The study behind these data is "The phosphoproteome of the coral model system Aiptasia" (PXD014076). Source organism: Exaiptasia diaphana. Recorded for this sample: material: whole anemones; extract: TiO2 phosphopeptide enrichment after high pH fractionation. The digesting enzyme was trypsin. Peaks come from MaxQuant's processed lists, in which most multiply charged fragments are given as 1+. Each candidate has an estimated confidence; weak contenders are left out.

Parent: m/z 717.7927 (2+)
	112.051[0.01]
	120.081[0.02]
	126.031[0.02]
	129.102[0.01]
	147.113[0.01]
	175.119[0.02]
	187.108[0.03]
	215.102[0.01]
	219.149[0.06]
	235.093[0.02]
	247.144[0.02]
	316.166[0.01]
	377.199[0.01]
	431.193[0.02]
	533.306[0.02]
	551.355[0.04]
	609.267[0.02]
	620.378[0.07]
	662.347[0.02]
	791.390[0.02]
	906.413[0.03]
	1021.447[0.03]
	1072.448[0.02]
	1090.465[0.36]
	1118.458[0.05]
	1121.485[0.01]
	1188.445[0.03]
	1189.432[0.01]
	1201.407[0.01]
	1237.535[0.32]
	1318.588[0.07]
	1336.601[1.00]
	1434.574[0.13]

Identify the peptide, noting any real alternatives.
VFS(ph)DDEEETKR
Confidence: 99%

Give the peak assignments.
175.12 (y1), 533.31 (y4), 662.35 (y5), 791.39 (y6), 906.41 (y7), 1021.45 (y8), 1188.45 (y9), 247.14 (b2), 1090.47 (y9-H3PO4), 1237.54 (y10-H3PO4), 316.17 (b3-H3PO4), 431.19 (b4-H3PO4), 219.15 (a2), 1434.57 (precursor), 120.08 (imm. F)

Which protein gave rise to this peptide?
Eukaryotic translation initiation factor 3 subunit C (A0A913WVC0), residues 35 to 45.

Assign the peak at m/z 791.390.
m/z 791.390 is assigned as y6, that is, the last 6 residues (EEETKR), charge 1+.